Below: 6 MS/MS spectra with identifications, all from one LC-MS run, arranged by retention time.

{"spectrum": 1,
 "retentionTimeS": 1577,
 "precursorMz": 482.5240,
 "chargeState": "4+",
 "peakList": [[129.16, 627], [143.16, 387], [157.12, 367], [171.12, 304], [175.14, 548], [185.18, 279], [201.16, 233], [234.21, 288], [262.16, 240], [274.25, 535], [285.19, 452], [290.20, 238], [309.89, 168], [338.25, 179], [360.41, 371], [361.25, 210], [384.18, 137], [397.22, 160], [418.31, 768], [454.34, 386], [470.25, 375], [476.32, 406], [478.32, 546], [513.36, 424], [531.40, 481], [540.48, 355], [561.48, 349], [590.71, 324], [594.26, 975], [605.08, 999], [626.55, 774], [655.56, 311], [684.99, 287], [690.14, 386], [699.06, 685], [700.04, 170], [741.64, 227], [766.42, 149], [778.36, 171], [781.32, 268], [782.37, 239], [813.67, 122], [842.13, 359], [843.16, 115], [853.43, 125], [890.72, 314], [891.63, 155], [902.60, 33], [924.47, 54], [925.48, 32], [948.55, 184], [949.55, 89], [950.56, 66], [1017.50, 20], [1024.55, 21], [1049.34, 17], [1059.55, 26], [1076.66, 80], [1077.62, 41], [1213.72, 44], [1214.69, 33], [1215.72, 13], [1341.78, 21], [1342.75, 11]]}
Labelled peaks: y1 +R (175.14); y2 +D (290.20); y3 +K (418.31); y4 +I (531.40); y5^2 +S (309.89); y6^2 +T (360.41); b3 +RNL (384.18); b4 +E (513.36); b5 +L (626.55); b9^2 (540.48); b10^2 +E (605.08); b11^2 +T (655.56); b12^2 +S (699.06); y1-H2O (157.12); b12-H2O^2 (690.14); a1 (129.16); parent-H2O^4 (478.32)
Best candidate: RNLELPRLSETSIKDR, probability 99%
PTMs: none
Matched intensity: 46%
Cleavages seen: 10 of 15
Residues the ladder does not order: R1-L3, P6-S9

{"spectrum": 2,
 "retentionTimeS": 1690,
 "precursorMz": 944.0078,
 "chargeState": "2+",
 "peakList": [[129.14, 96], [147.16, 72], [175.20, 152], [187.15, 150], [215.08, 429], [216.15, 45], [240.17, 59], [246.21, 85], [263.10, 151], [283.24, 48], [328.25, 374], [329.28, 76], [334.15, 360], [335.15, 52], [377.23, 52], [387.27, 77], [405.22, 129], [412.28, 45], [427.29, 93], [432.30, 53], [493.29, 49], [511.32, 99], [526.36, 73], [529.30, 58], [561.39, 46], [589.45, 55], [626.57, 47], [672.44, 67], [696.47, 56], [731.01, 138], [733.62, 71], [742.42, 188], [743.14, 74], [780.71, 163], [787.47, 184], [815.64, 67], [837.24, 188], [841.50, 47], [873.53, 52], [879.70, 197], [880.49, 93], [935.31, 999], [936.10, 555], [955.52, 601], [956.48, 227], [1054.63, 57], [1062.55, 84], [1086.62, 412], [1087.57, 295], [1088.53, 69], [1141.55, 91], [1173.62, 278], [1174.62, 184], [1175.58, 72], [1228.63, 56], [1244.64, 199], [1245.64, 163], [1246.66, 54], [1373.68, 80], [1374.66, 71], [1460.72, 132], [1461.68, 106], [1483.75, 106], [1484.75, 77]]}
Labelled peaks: y1 +K (147.16); y2 +V (246.21); y4 +SV (432.30); y5 +E (561.39); y10 (1086.62); y11 +S (1173.62); y12 +A (1244.64); y13 +E (1373.68); y14 +S (1460.72); y14^2 (731.01); y15^2 +V (780.71); y16^2 +I (837.24); b2 +TL (215.08); b3 +I (328.25); b4 +V (427.29); b11 (1141.55); y1-H2O (129.14); y6-NH3 (672.44); b7-H2O (696.47); a2 (187.15); parent-H2O^2 (935.31); y10+i (1087.57); y11+i (1174.62); y12+i (1245.64); y13+i (1374.66); y14+i (1461.68)
Best candidate: TLIVSEASPENGKESVVK, probability 99%
PTMs: none
Matched intensity: 52%
Cleavages seen: 12 of 17
Residues the ladder does not order: T1-L2, P9-N11, G12-K13, S15-V16

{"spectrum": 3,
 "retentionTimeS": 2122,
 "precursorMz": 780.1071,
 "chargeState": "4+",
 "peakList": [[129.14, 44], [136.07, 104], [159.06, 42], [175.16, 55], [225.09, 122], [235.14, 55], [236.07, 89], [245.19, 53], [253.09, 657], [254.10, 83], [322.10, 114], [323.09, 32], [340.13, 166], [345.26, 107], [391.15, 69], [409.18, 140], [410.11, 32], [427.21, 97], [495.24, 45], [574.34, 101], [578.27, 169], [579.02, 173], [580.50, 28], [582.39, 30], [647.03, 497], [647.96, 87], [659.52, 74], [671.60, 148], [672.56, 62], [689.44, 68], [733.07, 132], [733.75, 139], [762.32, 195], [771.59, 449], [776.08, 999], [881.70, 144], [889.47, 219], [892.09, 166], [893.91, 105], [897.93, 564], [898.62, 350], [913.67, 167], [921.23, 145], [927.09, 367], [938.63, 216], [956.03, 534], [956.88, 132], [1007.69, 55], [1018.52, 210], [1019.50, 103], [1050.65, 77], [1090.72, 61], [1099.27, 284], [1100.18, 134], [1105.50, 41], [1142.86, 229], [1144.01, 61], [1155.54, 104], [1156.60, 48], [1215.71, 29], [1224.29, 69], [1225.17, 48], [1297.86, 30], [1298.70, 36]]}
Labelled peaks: y1 +R (175.16); y3 +VA (345.26); y5 +ND (574.34); y6 +D (689.44); y8 +SL (889.47); y9 +E (1018.52); y10 +H (1155.54); y10^2 (578.27); y11^2 +H (647.03); y16^2 (881.70); y17^2 +N (938.63); y20^2 +PSH (1099.27); y20^3 (733.07); y21^2 +S (1142.86); y21^3 (762.32); y22^2 +Y (1224.29); y23^2 +F (1297.86); y24^3 +P (897.93); y25^3 +S (927.09); y26^3 +S (956.03); b2 +DH (253.09); b3 +S (340.13); b4 +S (427.21); b10 (1105.50); b17^2 (913.67); b2-H2O (235.14); b3-H2O (322.10); b4-H2O (409.18); a2 (225.09); Y immonium (136.07); b4-H2O+i (410.11); y9+i (1019.50); y10+i (1156.60)
Best candidate: DHSSPFYSPSHNGLLADHHESLDNDVAR, probability 99%
PTMs: none
Matched intensity: 60%
Cleavages seen: 18 of 27
Residues the ladder does not order: D1-H2, P9-S10, G13-D17, S21-L22, N24-D25, V26-A27

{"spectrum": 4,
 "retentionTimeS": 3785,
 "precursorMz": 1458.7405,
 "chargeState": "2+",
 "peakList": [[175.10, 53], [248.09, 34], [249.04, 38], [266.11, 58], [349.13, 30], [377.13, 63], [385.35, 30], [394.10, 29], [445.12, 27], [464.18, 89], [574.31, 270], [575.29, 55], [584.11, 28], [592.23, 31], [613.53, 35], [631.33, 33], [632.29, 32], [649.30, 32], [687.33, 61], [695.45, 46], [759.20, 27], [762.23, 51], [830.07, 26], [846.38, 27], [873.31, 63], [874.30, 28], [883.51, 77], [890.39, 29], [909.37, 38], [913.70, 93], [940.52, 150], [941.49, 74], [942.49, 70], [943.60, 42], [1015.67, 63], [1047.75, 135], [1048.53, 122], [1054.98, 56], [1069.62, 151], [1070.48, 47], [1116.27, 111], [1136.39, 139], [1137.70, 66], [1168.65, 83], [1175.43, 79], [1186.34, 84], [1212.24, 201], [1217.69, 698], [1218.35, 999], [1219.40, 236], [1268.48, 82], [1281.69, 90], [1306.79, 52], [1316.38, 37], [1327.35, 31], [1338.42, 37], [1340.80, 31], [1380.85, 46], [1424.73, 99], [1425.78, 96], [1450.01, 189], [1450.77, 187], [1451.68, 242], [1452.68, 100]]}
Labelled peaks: y1 +R (175.10); y3 +SS (349.13); y5 +PQ (574.31); y6 +L (687.33); y8 +PV (883.51); y9 +G (940.52); y10 +E (1069.62); y11 +V (1168.65); y12 +L (1281.69); y13 +V (1380.85); y23^2 (1218.35); b2 +QH (266.11); b3 +Q (394.10); b6 +SPA (649.30); b8 +LQ (890.39); b2-H2O (248.09); b2-NH3 (249.04); b3-NH3 (377.13); b4-NH3 (464.18); b6-H2O (631.33); b8-NH3 (873.31); b11-H2O (1175.43); parent-H2O^2 (1450.01); y5+i (575.29); b8-NH3+i (874.30); y9+i (941.49); y10+i (1070.48)
Best candidate: QHQSPALQSTDDEVVLVEGPVLPQSSR, probability 99%
PTMs: none
Matched intensity: 46%
Cleavages seen: 15 of 26
Residues the ladder does not order: Q1-H2, P5-A6, L7-Q8, S9-V14, P20-V21, P23-Q24

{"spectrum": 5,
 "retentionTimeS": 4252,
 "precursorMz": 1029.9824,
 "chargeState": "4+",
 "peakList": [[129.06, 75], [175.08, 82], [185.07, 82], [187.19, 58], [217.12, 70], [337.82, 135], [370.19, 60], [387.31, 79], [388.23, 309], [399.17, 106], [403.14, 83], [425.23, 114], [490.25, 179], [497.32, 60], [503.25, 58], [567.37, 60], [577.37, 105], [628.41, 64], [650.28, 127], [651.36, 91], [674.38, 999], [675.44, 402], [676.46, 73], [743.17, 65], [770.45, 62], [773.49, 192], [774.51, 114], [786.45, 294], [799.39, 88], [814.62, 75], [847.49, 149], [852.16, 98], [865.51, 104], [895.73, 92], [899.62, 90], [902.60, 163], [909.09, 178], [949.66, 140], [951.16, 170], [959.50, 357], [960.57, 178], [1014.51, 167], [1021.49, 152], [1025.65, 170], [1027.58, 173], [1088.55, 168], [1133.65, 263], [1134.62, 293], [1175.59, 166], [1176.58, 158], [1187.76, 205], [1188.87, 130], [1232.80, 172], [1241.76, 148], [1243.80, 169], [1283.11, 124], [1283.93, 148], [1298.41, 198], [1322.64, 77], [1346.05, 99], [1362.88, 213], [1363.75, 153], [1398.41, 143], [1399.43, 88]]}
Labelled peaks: y1 +R (175.08); y4 +PFA (490.25); y5 +S (577.37); y6 +P (674.38); y6^2 (337.82); y7 +V (773.49); y7^2 (387.31); y8 +E (902.60); y9 +G (959.50); y10 +E (1088.55); y11 +S (1175.59); b4 (425.23); b6 +PQ (650.28); b23^3 (799.39); b24^2 +S (1241.76); b25^2 +L (1298.41); b26^2 +E (1362.88); b26^3 (909.09); b27^2 +A (1398.41); b24-H2O^2 (1232.80); parent-H2O^4 (1025.65); y6+i (675.44); y7+i (774.51); y9+i (960.57)
Best candidate: LSHSPQPPNLGDPVEHLSETSGDSLEAM(ox)SEGEVPSPFAR, probability 90%
PTMs: oxidation on M28
Matched intensity: 49%
Cleavages seen: 16 of 38
Residues the ladder does not order: L1-S4, P5-Q6, P7-D23, P36-A38

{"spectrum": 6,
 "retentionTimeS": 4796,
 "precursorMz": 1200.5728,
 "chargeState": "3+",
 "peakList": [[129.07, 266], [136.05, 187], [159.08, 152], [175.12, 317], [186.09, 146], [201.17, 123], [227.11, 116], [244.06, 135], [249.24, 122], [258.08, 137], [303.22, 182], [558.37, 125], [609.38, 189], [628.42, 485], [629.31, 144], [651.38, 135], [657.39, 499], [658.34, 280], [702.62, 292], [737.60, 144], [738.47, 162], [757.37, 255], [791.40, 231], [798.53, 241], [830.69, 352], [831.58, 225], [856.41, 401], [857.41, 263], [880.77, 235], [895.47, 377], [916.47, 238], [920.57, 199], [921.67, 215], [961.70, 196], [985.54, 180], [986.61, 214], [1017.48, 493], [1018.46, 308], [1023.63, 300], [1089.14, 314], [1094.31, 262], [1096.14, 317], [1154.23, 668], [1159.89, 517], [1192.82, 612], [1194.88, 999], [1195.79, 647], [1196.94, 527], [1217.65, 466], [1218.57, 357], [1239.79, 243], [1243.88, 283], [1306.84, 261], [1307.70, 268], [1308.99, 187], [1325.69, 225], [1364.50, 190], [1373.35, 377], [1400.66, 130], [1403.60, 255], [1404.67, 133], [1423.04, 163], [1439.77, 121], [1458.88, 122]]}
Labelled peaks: y1 +R (175.12); y2 +Q (303.22); y5 +PKE (657.39); y9 (1017.48); y11 +SL (1217.65); y11^2 (609.38); y12 +W (1403.60); y12^2 (702.62); y20^2 (1094.31); y23^2 +GEL (1243.88); b2 +GQ (186.09); b8 (757.37); b9 +V (856.41); b10 +E (985.54); b19-H2O^2 (961.70); parent-H2O^3 (1194.88); W immonium (159.08); b9+i (857.41); y9+i (1018.46); y11+i (1218.57); y12+i (1404.67)
Best candidate: GQGGEEKAVEEGELLQDAVGEAWSLGSSEPKEQR, probability 99%
PTMs: none
Matched intensity: 37%
Cleavages seen: 12 of 33
Residues the ladder does not order: G1-Q2, G3-A8, G12-L14, L15-A22, S24-L25, G26-E29, P30-E32

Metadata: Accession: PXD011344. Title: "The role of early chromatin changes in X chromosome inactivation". Derived from Mus musculus. Peptides were generated by digestion with trypsin. Recorded with HCD fragmentation (instrument: Orbitrap Fusion). Fragment masses are of low resolution, good to about 0.5 m/z.